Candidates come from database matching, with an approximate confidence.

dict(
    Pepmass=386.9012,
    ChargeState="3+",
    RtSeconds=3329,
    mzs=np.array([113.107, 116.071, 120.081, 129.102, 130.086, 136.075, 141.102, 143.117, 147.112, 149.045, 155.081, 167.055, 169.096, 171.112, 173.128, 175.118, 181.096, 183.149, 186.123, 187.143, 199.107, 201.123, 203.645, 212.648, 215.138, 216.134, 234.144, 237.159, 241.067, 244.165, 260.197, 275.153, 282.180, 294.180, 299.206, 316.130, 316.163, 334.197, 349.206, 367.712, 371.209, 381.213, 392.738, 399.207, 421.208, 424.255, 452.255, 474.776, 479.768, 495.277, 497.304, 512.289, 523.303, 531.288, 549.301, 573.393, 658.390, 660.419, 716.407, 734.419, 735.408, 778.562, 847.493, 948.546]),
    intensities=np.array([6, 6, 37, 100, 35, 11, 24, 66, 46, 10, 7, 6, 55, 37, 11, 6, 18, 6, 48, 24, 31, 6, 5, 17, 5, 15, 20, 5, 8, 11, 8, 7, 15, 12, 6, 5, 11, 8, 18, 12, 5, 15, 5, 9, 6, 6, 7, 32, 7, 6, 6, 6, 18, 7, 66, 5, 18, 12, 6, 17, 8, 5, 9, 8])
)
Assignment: IPTLK(cam)PAFSK
Confidence: good
Also possible: n/a
Chemical formula: C55H91N13O14 | Mass error: +0.8 ppm | Explained intensity: 48% | Bond coverage: 9 of 9 | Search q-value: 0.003 | Stretches of unproven order: none
Peak annotations:
120.081	immonium F
129.102	y1-H2O
130.086	y1-NH3
147.112	y1
183.149	a2
216.134	y2-H2O
234.144	y2
275.153	y5(2+)
294.180	b3-H2O
316.163	int(PAF)
349.206	y9(3+)
367.712	y6(2+)
381.213	y3
424.255	y7(2+)
452.255	y4
474.776	y8(2+)
497.304	int(PTLK(cam))
523.303	y9(2+)
531.288	y5-H2O
549.301	y5
716.407	y6-H2O
734.419	y6
847.493	y7
948.546	y8

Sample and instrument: Peptides were produced with trypsin as the protease. Instrument and fragmentation method: Q Exactive, HCD.